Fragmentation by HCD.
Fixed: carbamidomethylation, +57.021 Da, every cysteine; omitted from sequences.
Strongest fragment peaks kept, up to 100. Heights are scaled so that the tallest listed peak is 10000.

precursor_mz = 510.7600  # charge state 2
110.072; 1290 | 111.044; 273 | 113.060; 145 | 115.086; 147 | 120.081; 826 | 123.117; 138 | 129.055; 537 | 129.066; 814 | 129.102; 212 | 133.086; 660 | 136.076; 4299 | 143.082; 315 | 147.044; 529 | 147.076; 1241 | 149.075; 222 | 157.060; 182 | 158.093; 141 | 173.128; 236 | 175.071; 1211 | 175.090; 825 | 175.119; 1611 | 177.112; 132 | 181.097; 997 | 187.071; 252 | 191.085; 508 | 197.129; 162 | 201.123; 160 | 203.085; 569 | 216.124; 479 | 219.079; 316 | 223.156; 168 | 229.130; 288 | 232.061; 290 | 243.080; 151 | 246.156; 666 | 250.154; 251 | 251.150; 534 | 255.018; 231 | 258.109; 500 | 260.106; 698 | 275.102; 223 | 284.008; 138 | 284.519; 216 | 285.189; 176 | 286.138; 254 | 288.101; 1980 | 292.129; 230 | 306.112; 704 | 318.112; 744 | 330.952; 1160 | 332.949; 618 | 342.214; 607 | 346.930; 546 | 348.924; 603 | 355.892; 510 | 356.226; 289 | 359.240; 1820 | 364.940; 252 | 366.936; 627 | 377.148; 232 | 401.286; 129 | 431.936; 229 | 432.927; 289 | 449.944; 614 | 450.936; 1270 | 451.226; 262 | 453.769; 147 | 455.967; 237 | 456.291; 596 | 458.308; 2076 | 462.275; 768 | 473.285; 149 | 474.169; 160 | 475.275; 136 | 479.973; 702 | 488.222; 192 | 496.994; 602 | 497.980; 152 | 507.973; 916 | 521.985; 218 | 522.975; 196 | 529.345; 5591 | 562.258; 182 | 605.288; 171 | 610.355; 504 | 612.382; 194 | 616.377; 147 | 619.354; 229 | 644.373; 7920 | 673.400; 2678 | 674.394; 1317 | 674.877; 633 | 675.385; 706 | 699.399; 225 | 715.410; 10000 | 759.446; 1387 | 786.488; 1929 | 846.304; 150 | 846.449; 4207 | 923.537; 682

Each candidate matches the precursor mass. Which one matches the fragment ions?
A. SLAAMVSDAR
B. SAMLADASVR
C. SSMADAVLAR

C
The counts of b and y ions that match are 3 for A, 1 for B and 11 for C.

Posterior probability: 0.99
Labelled peaks: 147.076 -> a2, 157.060 -> b2-18, 158.093 -> y1-17, 175.071 -> b2, 175.090 -> int MA-28, 175.119 -> y1, 187.071 -> int AD, 191.085 -> int SM-28, 203.085 -> int MA, 219.079 -> int SM, 229.130 -> y2-17, 246.156 -> y2, 258.109 -> int ADA, 286.138 -> int DAV, 288.101 -> b3-18, 306.112 -> b3, 318.112 -> int MAD, 342.214 -> y3-17, 359.240 -> y3, 377.148 -> b4, 458.308 -> y4, 474.169 -> b5-18, 529.345 -> y5, 644.373 -> y6, 715.410 -> y7, 846.449 -> y8